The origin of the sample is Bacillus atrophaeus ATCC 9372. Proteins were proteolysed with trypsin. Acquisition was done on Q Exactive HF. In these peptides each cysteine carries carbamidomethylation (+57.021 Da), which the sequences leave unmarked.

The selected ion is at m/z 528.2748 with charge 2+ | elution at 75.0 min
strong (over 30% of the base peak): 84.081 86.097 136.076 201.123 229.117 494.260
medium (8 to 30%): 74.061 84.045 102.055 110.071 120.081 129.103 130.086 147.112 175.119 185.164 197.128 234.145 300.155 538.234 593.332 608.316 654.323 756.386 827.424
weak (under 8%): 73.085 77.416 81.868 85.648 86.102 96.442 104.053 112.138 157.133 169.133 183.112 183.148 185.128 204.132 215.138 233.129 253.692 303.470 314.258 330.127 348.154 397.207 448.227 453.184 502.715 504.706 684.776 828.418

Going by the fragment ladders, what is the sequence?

Precursor m/z 528.2748, charge 2+, neutral mass 1054.535 Da.

y ions in order from the C-terminus, measured from water plus a proton (19.018):
y1 147.112: +128.094 = K
y2 234.145: +87.033 = S
y3 397.207: +163.062 = Y
y4 494.260: +97.053 = P
y5 593.332: +99.072 = V
y6 756.386: +163.054 = Y
y7 827.424: +71.038 = A
Intact peptide (MH+) less the final y ion: 228.12 = a gap (could be D + L/I, or E + V, in either order)

We read the b series from the N-terminus, starting from a proton (1.007):
b2 229.117: +228.110 = a gap (could be D + L/I, or E + V, or M + P, in either order)
b3 300.155: +71.038 = A

Putting the steps together: [gap 228.110]AYVPYSK. This is not a full sequence.

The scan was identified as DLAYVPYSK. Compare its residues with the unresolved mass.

- DL: calculated 228.111, observed 228.110
The whole peptide comes to 1054.534 Da, against 1054.535 measured.

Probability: 99%
Interpreted peaks: 84.08: K-NH3 immonium; 86.10: L/I immonium; 129.10: y1-H2O; 130.09: y1-NH3; 136.08: Y immonium; 147.11: y1; 157.13: int. LA-CO; 169.13: int. VP-CO; 185.13: int. LA; 197.13: int. VP; 201.12: a2; 229.12: b2; 234.15: y2; 300.16: b3; 348.15: int. PYS; 397.21: y3; 494.26: y4; 593.33: y5; 756.39: y6; 827.42: y7